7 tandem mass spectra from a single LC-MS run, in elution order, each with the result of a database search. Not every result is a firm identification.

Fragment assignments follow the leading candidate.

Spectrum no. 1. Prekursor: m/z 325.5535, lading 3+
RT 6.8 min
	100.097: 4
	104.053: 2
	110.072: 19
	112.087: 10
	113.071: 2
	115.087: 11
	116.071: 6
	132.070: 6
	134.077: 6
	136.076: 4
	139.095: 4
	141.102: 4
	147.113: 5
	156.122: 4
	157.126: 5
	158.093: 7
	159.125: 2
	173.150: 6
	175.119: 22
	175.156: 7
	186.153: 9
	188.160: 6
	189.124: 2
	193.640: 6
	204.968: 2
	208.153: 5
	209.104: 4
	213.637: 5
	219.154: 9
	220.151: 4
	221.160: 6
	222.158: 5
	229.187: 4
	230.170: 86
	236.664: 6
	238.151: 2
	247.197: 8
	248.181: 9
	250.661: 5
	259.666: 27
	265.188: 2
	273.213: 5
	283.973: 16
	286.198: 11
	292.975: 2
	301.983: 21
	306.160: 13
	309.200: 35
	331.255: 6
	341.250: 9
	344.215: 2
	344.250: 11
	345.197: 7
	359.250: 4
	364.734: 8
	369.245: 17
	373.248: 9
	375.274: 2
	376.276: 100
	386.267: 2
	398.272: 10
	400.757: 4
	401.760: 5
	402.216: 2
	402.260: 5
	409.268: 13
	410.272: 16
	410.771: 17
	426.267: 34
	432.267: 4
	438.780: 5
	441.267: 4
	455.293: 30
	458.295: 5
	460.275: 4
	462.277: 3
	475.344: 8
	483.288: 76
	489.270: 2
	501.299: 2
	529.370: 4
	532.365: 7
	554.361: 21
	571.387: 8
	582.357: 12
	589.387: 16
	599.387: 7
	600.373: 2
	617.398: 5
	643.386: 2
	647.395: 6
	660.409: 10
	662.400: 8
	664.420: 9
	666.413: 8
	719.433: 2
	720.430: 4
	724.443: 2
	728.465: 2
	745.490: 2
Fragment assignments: -
Suggested sequence: unassigned
Neutral mass: 973.639 Da

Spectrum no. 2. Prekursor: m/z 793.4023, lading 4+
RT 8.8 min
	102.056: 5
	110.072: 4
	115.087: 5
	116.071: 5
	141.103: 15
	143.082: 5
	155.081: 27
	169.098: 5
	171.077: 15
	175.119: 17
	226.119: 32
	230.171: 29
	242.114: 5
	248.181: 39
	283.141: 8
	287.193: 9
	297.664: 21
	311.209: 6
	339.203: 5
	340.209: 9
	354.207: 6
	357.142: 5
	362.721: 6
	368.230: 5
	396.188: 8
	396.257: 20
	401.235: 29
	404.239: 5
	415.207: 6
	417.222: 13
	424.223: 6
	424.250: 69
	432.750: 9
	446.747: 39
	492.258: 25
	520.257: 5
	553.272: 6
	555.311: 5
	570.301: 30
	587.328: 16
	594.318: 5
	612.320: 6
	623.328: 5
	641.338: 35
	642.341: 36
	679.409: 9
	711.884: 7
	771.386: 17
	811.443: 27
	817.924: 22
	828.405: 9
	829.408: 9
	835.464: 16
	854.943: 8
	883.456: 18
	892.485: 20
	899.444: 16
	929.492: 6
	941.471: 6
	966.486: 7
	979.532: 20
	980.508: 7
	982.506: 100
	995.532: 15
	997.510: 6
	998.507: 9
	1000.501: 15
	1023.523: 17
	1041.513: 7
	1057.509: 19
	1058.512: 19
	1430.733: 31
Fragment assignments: -
Suggested sequence: no peptide assigned
Neutral mass: 3169.580 Da

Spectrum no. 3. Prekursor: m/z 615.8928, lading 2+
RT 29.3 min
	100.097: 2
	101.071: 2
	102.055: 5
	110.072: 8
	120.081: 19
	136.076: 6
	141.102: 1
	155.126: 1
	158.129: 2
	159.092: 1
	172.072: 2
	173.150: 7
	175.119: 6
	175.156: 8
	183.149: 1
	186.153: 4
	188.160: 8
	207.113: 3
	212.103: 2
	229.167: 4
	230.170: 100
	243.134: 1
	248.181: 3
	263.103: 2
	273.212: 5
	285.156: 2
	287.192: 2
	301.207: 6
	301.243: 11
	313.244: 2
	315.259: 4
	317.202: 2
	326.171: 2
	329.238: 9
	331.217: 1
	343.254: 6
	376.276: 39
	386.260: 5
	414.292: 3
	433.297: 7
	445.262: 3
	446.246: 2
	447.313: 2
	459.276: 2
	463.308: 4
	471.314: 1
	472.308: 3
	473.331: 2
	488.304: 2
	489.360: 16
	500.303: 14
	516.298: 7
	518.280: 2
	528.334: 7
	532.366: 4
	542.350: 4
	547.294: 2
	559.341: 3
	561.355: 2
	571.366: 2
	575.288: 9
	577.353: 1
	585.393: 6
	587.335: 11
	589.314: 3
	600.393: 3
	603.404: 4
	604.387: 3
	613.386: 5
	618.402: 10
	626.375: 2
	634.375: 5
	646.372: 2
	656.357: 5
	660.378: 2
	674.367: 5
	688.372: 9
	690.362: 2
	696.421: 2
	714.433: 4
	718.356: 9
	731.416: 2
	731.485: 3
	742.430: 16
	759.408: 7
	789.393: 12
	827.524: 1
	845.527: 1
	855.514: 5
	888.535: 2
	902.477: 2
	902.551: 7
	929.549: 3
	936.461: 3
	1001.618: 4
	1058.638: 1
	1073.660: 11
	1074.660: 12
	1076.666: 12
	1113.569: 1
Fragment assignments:
376.276 → y1+
489.360 → y2+
618.402 → y3+
731.485 → y4+
845.527 → y5+
902.551 → y6+
329.238 → b1+
386.260 → b2+
500.303 → b3+
613.386 → b4+
742.430 → b5+
855.514 → b6+
600.393 → y3-H2O+
827.524 → y5-H2O+
301.243 → a1+
472.308 → a3+
585.393 → a4+
714.433 → a5+
285.156 → internal GNI
102.055 → imm(E)
230.170 → cleaved tag
Suggested sequence: [TMT6plex]-VGNIEIK[TMT6plex]
Chance of being right: 0.85
Mass error: -3.1 ppm; Bonds covered: 6 of 6; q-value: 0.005; Neutral mass: 1229.771 Da
Looks chimeric with: [TMT6plex]-SSNAEAIQTIAVGK[TMT6plex] [z=3] - y2+ 433.297, b3+ 518.280, y3+ 532.366, b4+ 589.314, y4+ 603.404, b5+ 718.356, b6+ 789.393, b7+ 902.477

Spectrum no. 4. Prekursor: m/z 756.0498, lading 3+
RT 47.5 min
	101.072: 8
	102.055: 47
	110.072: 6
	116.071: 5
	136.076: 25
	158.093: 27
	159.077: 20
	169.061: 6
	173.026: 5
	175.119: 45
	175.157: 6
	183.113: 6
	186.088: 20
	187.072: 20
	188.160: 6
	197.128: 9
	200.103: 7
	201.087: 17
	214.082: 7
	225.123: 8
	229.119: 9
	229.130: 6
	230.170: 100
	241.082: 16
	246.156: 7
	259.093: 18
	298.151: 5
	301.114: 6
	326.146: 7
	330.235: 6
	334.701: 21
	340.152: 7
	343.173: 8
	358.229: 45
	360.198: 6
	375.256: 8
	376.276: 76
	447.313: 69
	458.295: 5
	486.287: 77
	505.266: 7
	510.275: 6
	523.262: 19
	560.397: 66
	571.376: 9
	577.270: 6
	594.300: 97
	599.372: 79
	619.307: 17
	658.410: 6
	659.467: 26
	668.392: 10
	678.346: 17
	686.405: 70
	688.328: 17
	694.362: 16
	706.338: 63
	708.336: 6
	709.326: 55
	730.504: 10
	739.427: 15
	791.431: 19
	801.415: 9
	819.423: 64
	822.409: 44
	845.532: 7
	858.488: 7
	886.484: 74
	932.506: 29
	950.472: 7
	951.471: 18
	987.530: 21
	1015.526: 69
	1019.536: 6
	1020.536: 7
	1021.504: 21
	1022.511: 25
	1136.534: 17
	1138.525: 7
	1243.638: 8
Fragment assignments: -
Suggested sequence: no peptide assigned
Neutral mass: 2265.128 Da

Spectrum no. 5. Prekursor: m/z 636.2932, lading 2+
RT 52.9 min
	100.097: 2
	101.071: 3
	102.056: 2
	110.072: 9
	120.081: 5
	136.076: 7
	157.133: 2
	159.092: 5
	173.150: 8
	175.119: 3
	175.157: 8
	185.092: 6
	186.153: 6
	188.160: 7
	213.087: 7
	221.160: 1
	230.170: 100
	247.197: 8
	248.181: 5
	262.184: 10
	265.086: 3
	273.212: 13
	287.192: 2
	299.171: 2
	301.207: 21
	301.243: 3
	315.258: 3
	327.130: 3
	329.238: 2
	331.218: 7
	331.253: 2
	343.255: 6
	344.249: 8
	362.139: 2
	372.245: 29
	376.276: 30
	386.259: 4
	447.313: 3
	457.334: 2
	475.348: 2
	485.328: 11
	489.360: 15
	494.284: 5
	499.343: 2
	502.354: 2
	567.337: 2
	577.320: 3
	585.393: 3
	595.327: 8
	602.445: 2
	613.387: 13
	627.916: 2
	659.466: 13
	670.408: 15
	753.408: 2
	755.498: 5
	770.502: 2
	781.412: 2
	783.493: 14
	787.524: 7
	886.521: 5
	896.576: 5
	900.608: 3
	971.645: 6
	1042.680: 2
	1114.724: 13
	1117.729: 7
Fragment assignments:
265.086 → y2+
362.139 → y3+
331.218 → b1+
494.284 → b2+
595.327 → b3+
781.412 → b4+
577.320 → b3-H2O+
567.337 → a3+
102.056 → imm(E)
136.076 → imm(Y)
159.092 → imm(W)
230.170 → cleaved tag
Suggested sequence: [TMT6plex]-TYTWEPDM
Chance of being right: 0.80
Neutral mass: 1270.572 Da

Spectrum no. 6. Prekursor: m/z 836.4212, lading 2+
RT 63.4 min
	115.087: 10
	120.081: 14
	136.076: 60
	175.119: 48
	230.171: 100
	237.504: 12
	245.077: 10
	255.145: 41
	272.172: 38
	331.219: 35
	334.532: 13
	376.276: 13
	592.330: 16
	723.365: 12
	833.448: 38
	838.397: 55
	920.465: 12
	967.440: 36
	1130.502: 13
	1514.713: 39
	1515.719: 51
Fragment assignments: -
Suggested sequence: no peptide assigned
Neutral mass: 1670.828 Da

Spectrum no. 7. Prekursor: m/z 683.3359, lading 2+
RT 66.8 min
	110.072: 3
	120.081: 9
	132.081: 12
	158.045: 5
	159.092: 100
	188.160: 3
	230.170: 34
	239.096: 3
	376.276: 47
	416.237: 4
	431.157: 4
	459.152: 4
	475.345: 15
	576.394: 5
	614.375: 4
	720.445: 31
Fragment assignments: -
Suggested sequence: no confident match
Neutral mass: 1364.657 Da

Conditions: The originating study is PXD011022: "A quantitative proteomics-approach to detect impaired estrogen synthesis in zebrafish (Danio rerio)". The sample is from Danio rerio. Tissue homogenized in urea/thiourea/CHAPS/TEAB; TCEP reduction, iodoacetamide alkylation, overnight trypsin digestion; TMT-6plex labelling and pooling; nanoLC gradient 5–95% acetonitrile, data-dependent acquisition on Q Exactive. Sample conditions: material: testis; time: 21 days exposure. Protein digestion was performed with trypsin. The peptides were measured on Q Exactive.